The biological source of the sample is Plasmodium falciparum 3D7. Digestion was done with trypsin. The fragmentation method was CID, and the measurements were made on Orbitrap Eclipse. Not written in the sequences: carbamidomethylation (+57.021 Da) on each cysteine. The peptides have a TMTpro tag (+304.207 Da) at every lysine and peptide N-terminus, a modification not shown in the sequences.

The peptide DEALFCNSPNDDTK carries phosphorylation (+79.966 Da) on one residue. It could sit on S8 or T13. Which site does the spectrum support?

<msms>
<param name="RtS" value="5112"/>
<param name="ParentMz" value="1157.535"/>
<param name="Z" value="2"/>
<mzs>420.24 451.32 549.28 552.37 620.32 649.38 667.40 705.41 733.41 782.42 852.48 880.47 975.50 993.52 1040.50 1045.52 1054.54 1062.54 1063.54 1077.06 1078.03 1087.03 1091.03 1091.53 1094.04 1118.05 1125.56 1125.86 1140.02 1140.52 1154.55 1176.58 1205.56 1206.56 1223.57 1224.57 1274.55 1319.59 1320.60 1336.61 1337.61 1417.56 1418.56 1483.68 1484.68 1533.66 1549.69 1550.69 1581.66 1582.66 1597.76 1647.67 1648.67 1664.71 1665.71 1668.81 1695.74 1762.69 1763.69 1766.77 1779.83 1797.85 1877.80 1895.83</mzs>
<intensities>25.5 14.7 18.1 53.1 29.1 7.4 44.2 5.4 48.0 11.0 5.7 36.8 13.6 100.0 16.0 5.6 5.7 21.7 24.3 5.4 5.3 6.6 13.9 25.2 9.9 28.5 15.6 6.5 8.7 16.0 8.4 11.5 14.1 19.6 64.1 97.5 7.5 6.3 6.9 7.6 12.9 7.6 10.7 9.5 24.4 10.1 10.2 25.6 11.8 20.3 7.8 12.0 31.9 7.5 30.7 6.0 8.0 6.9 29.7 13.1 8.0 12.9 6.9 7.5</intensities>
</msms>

A fit to y2 at 552.37, y3 at 667.40 and y6 at 993.52 is obtained with S8 and not with T13. The site is S8, that is, DEALFCNS[Phospho]PNDDTK.

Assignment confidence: 99%
Annotated peaks: 993.52 -> y6 | 1223.57 -> b8-H3PO4 | 552.37 -> y2 | 733.41 -> b4 | 667.40 -> y3 | 880.47 -> b5 | 620.32 -> b3 | 420.24 -> b1 | 1063.54 -> y7-H3PO4 iso1 | 1062.54 -> y7-H3PO4 | 1582.66 -> y10 iso1 | 549.28 -> b2 | 1040.50 -> b6 | 451.32 -> y1 | 975.50 -> y6-H2O | 1647.67 -> b11 | 1581.66 -> y10 | 1176.58 -> y8-H3PO4 | 782.42 -> y4 | 1418.56 -> y9-NH3 iso1 | 1549.69 -> b11-H3PO4 | 1483.68 -> y10-H3PO4 | 1154.55 -> b7 | 1417.56 -> y9-NH3 | 1336.61 -> y9-H3PO4 | 1274.55 -> y8 | 1664.71 -> b12-H3PO4 | 649.38 -> y3-H2O | 1762.69 -> b12 | 1877.80 -> y13-NH3 | 852.48 -> a5 | 705.41 -> a4